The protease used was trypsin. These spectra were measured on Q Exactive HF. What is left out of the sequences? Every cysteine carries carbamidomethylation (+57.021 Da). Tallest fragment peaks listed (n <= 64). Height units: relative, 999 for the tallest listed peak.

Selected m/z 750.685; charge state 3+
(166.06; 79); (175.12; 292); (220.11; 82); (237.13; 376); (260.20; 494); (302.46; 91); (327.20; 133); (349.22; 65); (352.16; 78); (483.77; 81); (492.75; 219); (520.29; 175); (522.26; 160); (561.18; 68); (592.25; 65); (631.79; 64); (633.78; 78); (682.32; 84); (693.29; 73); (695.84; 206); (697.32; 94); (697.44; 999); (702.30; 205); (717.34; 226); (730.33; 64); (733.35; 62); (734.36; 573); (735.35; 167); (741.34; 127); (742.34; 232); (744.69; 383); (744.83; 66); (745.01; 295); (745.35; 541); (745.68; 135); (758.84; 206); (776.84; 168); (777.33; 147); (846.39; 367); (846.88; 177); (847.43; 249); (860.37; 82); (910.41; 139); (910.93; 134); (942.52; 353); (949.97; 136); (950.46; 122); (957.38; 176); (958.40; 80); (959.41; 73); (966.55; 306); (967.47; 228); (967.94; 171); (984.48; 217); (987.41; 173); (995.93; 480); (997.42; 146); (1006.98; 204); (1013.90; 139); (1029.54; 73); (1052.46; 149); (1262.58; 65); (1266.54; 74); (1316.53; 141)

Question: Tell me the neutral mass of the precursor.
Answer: First m/z − 1.00728, then × 3: 2249.033 Da.

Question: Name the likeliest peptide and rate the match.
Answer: TSQNKGEDKYDHISEEEIK
Estimated confidence: good

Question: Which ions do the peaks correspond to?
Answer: 260.20 = y2 | 734.36 = y6 | 847.43 = y7 | 984.48 = y8 | 492.75 = y8 2+ | 1262.58 = y10 | 631.79 = y10 2+ | 695.84 = y11 2+ | 846.39 = y14 2+ | 967.47 = y16 2+ | 745.35 = b7 | 860.37 = b8 | 1266.54 = b11 | 633.78 = b11 2+ | 702.30 = b12 2+ | 758.84 = b13 2+ | 995.93 = b17 2+ | 1052.46 = b18 2+ | 717.34 = y6-NH3 | 744.83 = y12-NH3 2+ | 693.29 = b12-H2O 2+ | 987.41 = b17-NH3 2+ | 744.69 = prec-H2O 3+ | 745.01 = prec-NH3 3+

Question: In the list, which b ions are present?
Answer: b7, b8, b11, b12, b13, b17 and b18.